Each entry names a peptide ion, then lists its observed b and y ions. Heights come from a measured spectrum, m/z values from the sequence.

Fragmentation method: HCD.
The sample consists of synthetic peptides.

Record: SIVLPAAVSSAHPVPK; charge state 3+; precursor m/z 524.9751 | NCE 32
147.113   0.148 y1
201.123   0.515 b2
244.166   0.426 y2
300.192   0.235 b3
413.276   0.030 b4
440.287   0.134 y4
461.261   0.046 y9++
496.780   0.100 y10++
532.298   0.080 y11++
577.346   0.054 y5
580.825   1.000 y12++
637.367   0.074 y13++
686.901   0.028 y14++
735.415   0.071 y7
822.447   0.353 y8
921.515   0.179 y9
992.552   0.176 y10
1063.589   0.102 y11
1160.642   0.150 y12

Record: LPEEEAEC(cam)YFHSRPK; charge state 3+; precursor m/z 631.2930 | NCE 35
147.113   1.000 y1
211.144   0.143 b2
244.166   0.193 y2
312.682   0.105 y5++
386.217   0.362 y6++
400.267   0.106 y3
487.299   0.648 y4
624.358   0.642 y5
771.426   0.491 y6
776.846   0.403 y12++
841.367   0.517 y13++
889.894   0.154 y14++
934.489   0.332 y7
1094.520   0.465 y8

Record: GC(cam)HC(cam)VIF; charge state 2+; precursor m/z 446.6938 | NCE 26
166.086   0.948 y1
218.059   0.004 b2
279.170   0.156 y2
307.612   0.118 b5++
355.118   0.062 b3
364.154   0.046 b6++
515.149   0.199 b4
614.217   1.000 b5
675.328   0.006 y5
727.301   0.667 b6

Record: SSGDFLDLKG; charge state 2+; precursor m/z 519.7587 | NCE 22
175.071   0.557 b2
204.134   0.151 y2
232.093   0.025 b3
317.218   0.189 y3
346.703   0.015 y6++
347.120   0.156 b4
404.216   0.004 y7++
432.245   0.211 y4
432.727   0.033 y8++
476.243   0.142 y9++
482.243   0.059 b9++
494.188   0.096 b5
545.329   0.226 y5
607.272   0.075 b6
692.398   0.248 y6
722.299   0.094 b7
807.425   0.140 y7
835.383   0.098 b8
864.446   1.000 y8
951.478   0.109 y9
963.478   0.002 b9

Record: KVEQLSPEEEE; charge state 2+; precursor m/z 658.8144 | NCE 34
148.060   1.000 y1
228.171   0.049 b2
277.103   0.138 y2
343.198   0.044 b6++
357.213   0.098 b3
406.146   0.055 y3
485.272   0.082 b4
535.188   0.025 y4
598.356   0.350 b5
632.241   0.429 y5
685.388   0.588 b6
719.273   0.121 y6
911.483   0.376 b8
1040.526   0.290 b9
1169.568   0.099 b10

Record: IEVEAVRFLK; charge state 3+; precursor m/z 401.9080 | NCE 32
147.113   0.262 y1
243.134   0.205 b2
260.197   0.078 y2
367.240   0.108 y6++
407.265   0.029 y3
431.761   0.187 y7++
481.295   0.271 y8++
545.816   0.103 y9++
563.366   0.181 y4
662.435   0.223 y5
733.472   0.818 y6
862.515   1.000 y7
944.520   0.077 b8
961.583   0.029 y8

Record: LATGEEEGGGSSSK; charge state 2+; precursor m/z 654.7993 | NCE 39
147.113   0.246 y1
185.128   0.661 b2
234.145   0.238 y2
286.176   0.036 b3
321.177   0.292 y3
408.209   0.219 y4
465.230   0.234 y5
522.252   0.293 y6
579.273   1.000 y7
708.316   0.550 y8
837.358   0.414 y9
966.401   0.164 y10
1023.423   0.391 y11
1124.470   0.241 y12
1195.507   0.066 y13

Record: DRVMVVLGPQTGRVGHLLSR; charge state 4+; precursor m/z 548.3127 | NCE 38
175.119   1.000 y1
228.138   0.076 y6+++
261.161   0.025 y7+++
272.135   0.037 b2
313.193   0.033 y5++
371.204   0.030 b3
375.235   0.070 y3
440.921   0.147 y12+++
488.319   0.048 y4
497.799   0.098 y9++
502.244   0.214 b4
548.323   0.802 y10++
601.313   0.484 b5
607.349   0.077 y17+++
612.352   0.315 y11++
625.378   0.043 y5
660.878   0.436 y12++
689.389   0.736 y13++
700.381   0.585 b6
745.931   0.307 y14++
781.468   0.051 y7
783.433   0.051 b15++
813.465   0.080 b7
870.487   0.113 b8

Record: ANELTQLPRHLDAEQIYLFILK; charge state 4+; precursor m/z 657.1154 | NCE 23
147.113   0.019 y1
186.087   0.111 b2
260.197   0.027 y2
260.678   0.018 y4++
315.130   0.066 b3
317.220   0.022 y5++
373.281   0.025 y3
398.752   0.085 y6++
455.294   0.041 y7++
520.349   0.115 y4
530.274   0.027 b14+++
572.960   0.172 b15+++
633.433   0.239 y5
657.047   1.000 y16+++
694.868   0.021 b12++
733.416   0.109 y18+++
733.419   0.109 y12++
771.111   0.151 y19+++
794.908   0.158 b14++
796.497   0.385 y6
814.125   0.239 y20+++
852.139   0.035 y21+++
858.937   0.519 b15++
909.581   0.122 y7
915.479   0.196 b16++
928.525   0.026 y15++
997.010   0.054 b17++
1037.639   0.030 y8
1127.087   0.018 b19++